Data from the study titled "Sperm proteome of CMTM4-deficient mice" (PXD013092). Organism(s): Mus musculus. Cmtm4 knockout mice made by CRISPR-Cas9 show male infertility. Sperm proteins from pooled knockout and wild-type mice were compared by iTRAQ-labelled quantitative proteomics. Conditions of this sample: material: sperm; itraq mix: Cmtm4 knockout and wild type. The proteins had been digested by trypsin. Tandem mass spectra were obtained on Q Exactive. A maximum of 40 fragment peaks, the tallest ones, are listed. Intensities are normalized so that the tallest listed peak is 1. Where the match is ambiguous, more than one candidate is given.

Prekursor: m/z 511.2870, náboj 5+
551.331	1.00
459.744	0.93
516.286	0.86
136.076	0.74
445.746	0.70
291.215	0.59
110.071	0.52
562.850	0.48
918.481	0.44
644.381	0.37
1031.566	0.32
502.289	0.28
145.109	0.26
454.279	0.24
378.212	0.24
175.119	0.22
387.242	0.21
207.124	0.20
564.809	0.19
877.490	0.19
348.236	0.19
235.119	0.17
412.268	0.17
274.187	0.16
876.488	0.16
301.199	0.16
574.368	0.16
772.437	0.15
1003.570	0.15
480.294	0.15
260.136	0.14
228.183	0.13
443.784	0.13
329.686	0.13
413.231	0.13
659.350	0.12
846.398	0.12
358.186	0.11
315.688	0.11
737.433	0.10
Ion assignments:
291.215 → y(1) +K(+144.10)
454.279 → y(2) +Y
551.331 → y(3) +P
412.268 → y(4)++ +K(+144.10)
562.850 → y(7)++ +TSL
644.381 → y(8)++ +Y
260.136 → b(1) +(+144.10)-D
329.686 → b(4)++ +LRE
378.212 → b(5)++ +P
918.481 → b(6) +Y
459.744 → b(6)++
1031.566 → b(7) +I
516.286 → b(7)++
564.809 → b(8)++ +P
274.187 → y(1)-NH3
1003.570 → a(7)
207.124 → internal PH-CO
235.119 → internal PH
574.368 → internal TSLK(+144.10)
110.071 → imm H
136.076 → imm Y
145.109 → intact tag
Suggested sequence: (+144.10)-DLREPYIPHYTSLK(+144.10)PYK(+144.10) 0.90
Intensity explained: 72%
Protein match: Ciliary microtubule inner protein 2A (Cimip2a, Q9D4K5)
Order not fixed by the main ion series: L2-E4, T11-L13